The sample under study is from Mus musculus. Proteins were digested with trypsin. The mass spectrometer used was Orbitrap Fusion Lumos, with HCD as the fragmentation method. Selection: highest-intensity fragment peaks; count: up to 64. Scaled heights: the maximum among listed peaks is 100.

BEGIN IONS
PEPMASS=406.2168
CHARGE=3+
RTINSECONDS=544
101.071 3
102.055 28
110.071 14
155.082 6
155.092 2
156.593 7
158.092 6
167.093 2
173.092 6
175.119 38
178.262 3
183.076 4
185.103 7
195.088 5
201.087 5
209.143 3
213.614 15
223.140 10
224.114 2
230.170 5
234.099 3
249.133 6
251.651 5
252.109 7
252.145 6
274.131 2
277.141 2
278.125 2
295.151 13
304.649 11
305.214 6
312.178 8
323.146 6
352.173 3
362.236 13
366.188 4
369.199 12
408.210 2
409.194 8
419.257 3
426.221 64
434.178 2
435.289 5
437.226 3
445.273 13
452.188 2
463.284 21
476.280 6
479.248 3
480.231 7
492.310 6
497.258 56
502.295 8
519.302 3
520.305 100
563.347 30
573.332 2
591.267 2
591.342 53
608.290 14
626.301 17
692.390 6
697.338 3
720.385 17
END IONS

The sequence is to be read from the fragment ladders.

The precursor appears at m/z 406.2168 with charge 3+; its neutral mass is 1215.629 Da.

y ladder from the C-terminus, baseline water + proton = 19.018:
y1 175.119: +156.101 = R
y2 312.178: +137.059 = H
y3 369.199: +57.021 = G
y4 426.221: +57.022 = G
y5 497.258: +71.037 = A
y6 626.301: +129.043 = E
y7 697.338: +71.037 = A
From the last y ion up to MH+: 519.30 = a gap that may be N + T, or Q + S, after taking off the terminal +304.21 (this step gives no order)

b series from the N-terminal end, starting value H+ (1.007):
b1 362.236: +361.229 = G with the terminal +304.21
b2 463.284: +101.048 = T
b3 520.305: +57.021 = G
b4 591.342: +71.037 = A
b5 720.385: +129.043 = E

Sequence matched: [TMTpro]-GTGAEAGGHR (theoretical mass 1215.628 Da).

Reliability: confident, 99%
Ion assignments: 175.119: y1 +R, 312.178: y2 +H, 156.593: y2^2, 369.199: y3 +G, 185.103: y3^2, 426.221: y4 +G, 213.614: y4^2, 497.258: y5 +A, 249.133: y5^2, 626.301: y6 +E, 697.338: y7 +A, 362.236: b1 +[TMTpro]-G, 463.284: b2 +T, 520.305: b3 +G, 591.342: b4 +A, 720.385: b5 +E, 158.092: y1-NH3, 295.151: y2-NH3, 352.173: y3-NH3, 408.210: y4-H2O, 409.194: y4-NH3, 480.231: y5-NH3, 608.290: y6-H2O, 304.649: y6-H2O^2, 445.273: b2-H2O, 502.295: b3-H2O, 573.332: b4-H2O, 435.289: a2, 492.310: a3, 563.347: a4, 692.390: a5, 167.093: GH-CO internal, 173.092: AE-CO internal, 183.076: AE-H2O internal, 195.088: GH internal, 201.087: AE internal, 252.109: GGH internal, 323.146: AGGH internal, 102.055: Imm-E, 110.071: Imm-H, 305.214: cleaved tag